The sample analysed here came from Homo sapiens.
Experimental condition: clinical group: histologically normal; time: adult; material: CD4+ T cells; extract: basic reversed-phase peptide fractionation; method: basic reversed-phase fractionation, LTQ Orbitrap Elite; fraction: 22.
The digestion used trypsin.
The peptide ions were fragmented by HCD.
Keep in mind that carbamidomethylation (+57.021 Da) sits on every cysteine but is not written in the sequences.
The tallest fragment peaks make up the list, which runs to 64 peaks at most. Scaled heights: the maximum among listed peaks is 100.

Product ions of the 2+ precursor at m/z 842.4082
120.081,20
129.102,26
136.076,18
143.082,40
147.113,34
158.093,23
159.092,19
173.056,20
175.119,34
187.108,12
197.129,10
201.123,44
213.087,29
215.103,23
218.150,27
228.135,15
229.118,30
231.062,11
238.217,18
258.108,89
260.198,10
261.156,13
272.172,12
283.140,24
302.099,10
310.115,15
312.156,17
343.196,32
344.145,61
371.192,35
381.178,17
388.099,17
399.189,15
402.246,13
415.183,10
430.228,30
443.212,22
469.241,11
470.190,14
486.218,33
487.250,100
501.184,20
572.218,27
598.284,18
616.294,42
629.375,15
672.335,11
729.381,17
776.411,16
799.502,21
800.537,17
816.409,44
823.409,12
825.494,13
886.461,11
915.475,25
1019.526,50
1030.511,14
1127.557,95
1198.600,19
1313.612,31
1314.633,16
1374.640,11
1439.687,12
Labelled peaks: 129.102 (y1-H2O), 143.082 (b1), 147.113 (y1), 187.108 (internal-VS), 201.123 (y2-NH3), 213.087 (internal-PD), 215.103 (internal-DV), 218.150 (y2), 229.118 (internal-DI), 258.108 (b2), 312.156 (internal-PDV), 343.196 (a3), 344.145 (internal-DID), 371.192 (b3), 399.189 (internal-PDVS), 415.183 (internal-DIDA), 430.228 (y4), 469.241 (y5-H2O), 486.218 (b4), 487.250 (y5), 598.284 (y6-H2O), 616.294 (y6), 729.381 (y7), 816.409 (y8), 915.475 (y9), 1030.511 (y10), 1127.557 (y11), 1198.600 (y12), 1313.612 (y13)
Proposed sequence: [Carbamyl]-VDIDAPDVSIEGPDAK
Probability correct: 0.99
PTMs: carbamylation on the N-terminus; Chemical formula: C71H114N18O29; Monoisotopic mass: 1682.7999 Da; Precursor mass error: +1.1 ppm; Intensity explained: 62%; Cleavages seen: 14 of 15; Organism: Homo sapiens; Stretches of unproven order: P13-D14